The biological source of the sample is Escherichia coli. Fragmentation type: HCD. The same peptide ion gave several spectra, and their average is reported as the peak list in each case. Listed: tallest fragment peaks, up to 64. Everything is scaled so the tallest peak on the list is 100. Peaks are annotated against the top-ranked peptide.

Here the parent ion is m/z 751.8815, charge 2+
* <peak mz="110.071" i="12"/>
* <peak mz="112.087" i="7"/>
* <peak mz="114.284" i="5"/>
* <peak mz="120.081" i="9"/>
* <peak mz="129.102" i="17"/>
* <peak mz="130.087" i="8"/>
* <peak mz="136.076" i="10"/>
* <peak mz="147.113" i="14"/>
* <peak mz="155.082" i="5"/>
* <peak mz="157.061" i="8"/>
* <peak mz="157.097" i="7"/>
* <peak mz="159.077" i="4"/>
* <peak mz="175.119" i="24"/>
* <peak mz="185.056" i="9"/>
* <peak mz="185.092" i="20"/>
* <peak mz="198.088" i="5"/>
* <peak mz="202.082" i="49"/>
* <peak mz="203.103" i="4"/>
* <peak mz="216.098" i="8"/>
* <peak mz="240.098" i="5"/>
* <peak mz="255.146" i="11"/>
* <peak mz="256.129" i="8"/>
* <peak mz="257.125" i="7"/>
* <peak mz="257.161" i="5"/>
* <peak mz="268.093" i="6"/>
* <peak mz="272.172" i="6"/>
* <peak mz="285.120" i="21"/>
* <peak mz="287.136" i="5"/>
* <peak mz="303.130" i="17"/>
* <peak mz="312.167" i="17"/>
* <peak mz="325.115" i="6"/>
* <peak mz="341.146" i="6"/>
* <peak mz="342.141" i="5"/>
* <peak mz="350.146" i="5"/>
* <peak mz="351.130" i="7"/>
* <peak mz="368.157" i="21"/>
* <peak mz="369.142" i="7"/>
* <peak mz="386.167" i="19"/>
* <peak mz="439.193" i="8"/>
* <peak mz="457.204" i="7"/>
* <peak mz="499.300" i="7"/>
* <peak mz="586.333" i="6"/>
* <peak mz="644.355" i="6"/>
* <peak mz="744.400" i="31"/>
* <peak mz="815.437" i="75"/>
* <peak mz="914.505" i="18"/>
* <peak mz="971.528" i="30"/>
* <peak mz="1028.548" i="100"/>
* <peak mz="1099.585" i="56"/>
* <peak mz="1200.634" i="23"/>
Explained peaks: {"175.119": "y1+ +R", "272.172": "y2+ +P", "499.300": "y5+ +GLG", "586.333": "y6+ +S", "744.400": "y8+ +TG", "815.437": "y9+ +A", "914.505": "y10+ +V", "971.528": "y11+ +G", "1028.548": "y12+ +G", "1099.585": "y13+ +A", "1200.634": "y14+ +T", "202.082": "b2+ +SN", "303.130": "b3+ +T", "255.146": "y2-NH3+", "312.167": "y3-NH3+", "185.056": "b2-NH3+", "285.120": "b3-H2O+", "386.167": "b4-H2O+", "457.204": "b5-H2O+", "129.102": "internal-GV-CO", "155.082": "internal-GP", "157.097": "internal-GV", "159.077": "internal-TG", "185.092": "internal-TT-H2O", "198.088": "internal-NT-H2O", "203.103": "internal-TT", "216.098": "internal-NT", "287.136": "internal-TAGG", "112.087": "imm. R-NH3"}
Rank 1: SNTTAGGVATGSGLGPR
Estimated probability: 99%
Modifications: none
Calculated mass: 1501.7485 Da
Share of listed intensity explained: 78%
Order taken from the database: S1-N2, T10-G11, G13-G15